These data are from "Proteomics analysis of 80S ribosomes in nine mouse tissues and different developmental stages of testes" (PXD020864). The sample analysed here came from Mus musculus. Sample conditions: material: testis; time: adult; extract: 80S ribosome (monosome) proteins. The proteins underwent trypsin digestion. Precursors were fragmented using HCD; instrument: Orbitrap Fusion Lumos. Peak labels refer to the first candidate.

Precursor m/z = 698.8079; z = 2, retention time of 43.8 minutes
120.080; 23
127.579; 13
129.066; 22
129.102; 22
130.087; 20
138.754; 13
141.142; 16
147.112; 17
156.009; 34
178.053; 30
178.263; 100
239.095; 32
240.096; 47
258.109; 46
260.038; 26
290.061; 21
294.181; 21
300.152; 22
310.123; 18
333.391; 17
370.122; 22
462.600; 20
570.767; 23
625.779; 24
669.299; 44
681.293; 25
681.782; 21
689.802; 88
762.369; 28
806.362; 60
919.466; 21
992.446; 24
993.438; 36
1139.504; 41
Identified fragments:
y1: 147.11
y2: 294.18
y5: 669.30
y6: 806.36
y7: 992.45
y8: 1139.50
b2: 258.11
y1-18: 129.10
y1-17: 130.09
y9-17^2+: 625.78
b2-18: 240.10
prec-18^2+: 689.80
immonium F: 120.08
Top hit: EQFWHNTC[+57.0215]FK (confidence 0.99)
Molecular formula: C64H85N17O17S
Calculated monoisotopic mass: 1395.6030 Da
Matched intensity: 46%
Bond coverage: 6 of 9
Source protein: Four and a half LIM domains 4 (Fhl4, Q8CDC8)
Residues: 57-66
Measured neutral mass: 1395.601 Da
Order not fixed by the main ion series: E1-Q2, N6-C8